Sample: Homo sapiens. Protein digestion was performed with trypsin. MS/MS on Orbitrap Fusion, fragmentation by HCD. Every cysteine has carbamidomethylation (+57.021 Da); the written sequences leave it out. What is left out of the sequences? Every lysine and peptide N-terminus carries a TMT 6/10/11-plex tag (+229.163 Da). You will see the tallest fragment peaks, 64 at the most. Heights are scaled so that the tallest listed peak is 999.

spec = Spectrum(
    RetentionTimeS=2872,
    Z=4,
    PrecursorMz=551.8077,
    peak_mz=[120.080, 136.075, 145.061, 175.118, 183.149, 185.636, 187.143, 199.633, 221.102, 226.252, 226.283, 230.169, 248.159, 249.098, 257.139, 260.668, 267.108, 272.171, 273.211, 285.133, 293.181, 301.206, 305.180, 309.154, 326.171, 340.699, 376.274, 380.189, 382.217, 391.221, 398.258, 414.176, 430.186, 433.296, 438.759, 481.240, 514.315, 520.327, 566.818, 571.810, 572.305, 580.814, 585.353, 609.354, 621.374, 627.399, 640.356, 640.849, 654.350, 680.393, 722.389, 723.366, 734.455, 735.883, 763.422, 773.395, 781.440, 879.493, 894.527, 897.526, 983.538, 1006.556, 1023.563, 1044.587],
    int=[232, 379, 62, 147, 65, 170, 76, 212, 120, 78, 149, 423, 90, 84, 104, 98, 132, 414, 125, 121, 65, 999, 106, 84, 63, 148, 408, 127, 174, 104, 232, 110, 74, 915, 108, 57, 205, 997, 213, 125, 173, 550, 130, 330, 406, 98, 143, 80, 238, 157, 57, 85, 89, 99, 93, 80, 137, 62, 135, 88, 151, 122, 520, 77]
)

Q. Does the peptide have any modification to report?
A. None to report.

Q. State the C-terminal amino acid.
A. It is lysine (K).

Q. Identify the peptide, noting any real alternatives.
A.
1. APPNATLEHFYLTSGK (high, 99%)

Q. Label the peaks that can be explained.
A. y1 376.274, y2 433.296, y3 520.327, y3^2 260.668, y4 621.374, y5 734.455, y6 897.526, y7 1044.587, b1 301.206, b2 398.258, b4 609.354, b5 680.393, b6 781.440, b7 894.527, b8 1023.563, b9^2 580.814, b10^2 654.350, b11^2 735.883, b6-18 763.422, b9-18^2 571.810, b9-17^2 572.305, a1 273.211, int. SG 145.061, int. EH-18 249.098, int. HF-28 257.139, int. EH 267.108, int. HF 285.133, int. PPN 309.154, int. LEH 380.189, int. EHF 414.176, int. TLEH 481.240, F immonium 120.080, Y immonium 136.075, cleaved tag 230.169

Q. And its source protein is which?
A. Ceramide synthase 2 (CERS2, Q96G23), residues 78 to 93.

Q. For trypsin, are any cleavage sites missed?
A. No missed cleavages.

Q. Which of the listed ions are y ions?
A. y1, y2, y3, y4, y5, y6 and y7.

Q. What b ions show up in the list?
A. b1, b2, b4, b5, b6, b7, b8, b9, b10 and b11.